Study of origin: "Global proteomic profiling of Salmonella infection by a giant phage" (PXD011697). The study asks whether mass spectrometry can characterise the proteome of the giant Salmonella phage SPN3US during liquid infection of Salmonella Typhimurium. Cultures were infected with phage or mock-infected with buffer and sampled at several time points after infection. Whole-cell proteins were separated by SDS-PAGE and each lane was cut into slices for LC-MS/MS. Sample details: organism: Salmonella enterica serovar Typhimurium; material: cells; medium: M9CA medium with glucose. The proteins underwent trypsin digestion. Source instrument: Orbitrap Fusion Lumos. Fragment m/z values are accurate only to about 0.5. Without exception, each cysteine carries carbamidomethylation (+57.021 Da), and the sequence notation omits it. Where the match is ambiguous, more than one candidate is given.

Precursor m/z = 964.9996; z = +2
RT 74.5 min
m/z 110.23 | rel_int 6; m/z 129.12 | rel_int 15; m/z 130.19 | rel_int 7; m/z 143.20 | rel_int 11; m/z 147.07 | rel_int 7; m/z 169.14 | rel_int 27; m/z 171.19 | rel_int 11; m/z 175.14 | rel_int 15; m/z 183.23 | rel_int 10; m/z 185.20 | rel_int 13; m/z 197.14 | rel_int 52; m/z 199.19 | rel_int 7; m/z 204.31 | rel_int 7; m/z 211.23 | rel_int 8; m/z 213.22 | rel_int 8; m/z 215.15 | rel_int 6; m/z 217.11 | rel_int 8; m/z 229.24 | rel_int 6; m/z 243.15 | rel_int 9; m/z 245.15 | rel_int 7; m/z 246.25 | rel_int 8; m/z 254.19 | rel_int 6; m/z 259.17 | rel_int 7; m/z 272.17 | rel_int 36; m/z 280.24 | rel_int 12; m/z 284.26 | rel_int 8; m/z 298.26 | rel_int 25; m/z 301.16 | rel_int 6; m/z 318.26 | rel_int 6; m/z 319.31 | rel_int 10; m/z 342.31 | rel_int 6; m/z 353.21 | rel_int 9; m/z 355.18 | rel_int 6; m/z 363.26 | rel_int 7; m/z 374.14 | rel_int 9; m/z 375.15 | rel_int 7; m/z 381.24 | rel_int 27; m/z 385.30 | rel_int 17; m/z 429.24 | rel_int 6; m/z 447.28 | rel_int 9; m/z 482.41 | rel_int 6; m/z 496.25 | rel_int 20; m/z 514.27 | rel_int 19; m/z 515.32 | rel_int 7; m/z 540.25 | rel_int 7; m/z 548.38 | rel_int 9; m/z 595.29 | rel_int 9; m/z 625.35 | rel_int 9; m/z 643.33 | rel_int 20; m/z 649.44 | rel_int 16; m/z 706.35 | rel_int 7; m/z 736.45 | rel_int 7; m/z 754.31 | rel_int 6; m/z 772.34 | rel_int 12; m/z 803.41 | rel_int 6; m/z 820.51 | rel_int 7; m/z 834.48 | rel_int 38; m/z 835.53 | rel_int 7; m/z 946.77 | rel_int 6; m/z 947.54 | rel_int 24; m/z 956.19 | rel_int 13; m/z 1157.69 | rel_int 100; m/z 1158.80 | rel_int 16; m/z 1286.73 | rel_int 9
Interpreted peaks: {"175.14": "y1 +R", "272.17": "y2 +P", "385.30": "y3 +L", "548.38": "y4 +Y", "649.44": "y5 +T", "834.48": "y7 +GQ", "947.54": "y8 +L", "1157.69": "y10 +PI", "1286.73": "y11 +E", "197.14": "b2 +[Delta:H(2)C(2)]-VA", "298.26": "b3 +T", "514.27": "b5 +TD", "643.33": "b6 +E", "772.34": "b7 +E", "254.19": "y2-H2O", "280.24": "b3-H2O", "381.24": "b4-H2O", "496.25": "b5-H2O", "625.35": "b6-H2O", "754.31": "b7-H2O", "169.14": "a2", "956.19": "precursor-H2O^2", "515.32": "b5 M+1", "835.53": "y7 M+1", "1158.80": "y10 M+1"}
Likeliest peptide: [Delta:H(2)C(2)]-VATTDEEPILGQTYLPR
Match confidence: 0.85
Mods: an acetaldehyde adduct on the N-terminus
Theoretical neutral mass: 1927.9891 Da